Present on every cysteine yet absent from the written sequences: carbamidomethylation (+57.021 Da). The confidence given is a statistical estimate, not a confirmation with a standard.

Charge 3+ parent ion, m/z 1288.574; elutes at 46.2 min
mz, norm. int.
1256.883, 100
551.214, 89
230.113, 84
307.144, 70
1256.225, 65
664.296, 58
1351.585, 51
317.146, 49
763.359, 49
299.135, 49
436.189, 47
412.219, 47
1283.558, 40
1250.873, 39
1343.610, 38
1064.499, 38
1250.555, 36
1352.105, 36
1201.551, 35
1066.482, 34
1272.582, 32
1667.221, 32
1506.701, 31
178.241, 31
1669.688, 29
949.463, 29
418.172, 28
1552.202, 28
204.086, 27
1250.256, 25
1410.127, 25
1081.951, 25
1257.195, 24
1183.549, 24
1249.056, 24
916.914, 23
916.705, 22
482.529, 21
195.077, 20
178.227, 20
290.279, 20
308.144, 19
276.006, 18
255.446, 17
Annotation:
307.144: y2
436.189: y3
551.214: y4
664.296: y5
763.359: y6
949.463: y8
230.113: b2
317.146: b3
418.172: y3-H2O
1183.549: y10-NH3
299.135: b3-H2O
412.219: b4-H2O
Proposed peptides: {"TQSIYDDKNHRESNS[+79.9663]NQCVYAAHNSVVIDECK isolated at M+2": "outside chance, 35%", "TQSIYDDKNHRES[+79.9663]NSNQCVYAAHNSVVIDECK isolated at M+2": "outside chance, 35%", "TQSIYDDKNHRESNSNQCVY[+79.9663]AAHNSVVIDECK isolated at M+2": "outside chance, 5%", "another sequence or form": "outside chance, 25%"}
Measured neutral mass: 3862.700 Da (M+2 peak)

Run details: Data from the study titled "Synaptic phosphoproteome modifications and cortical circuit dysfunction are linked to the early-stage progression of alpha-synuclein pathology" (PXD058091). Species of origin: Mus musculus. Sample details: strain: C57; material: sensorimotor cortex homogenate; treatment: monomeric alpha-synuclein (control); time: 3 months post-injection; extract: phosphopeptide enrichment (PolyMAC). Proteolysis: trypsin. Spectra were recorded on Orbitrap Fusion Lumos using HCD fragmentation.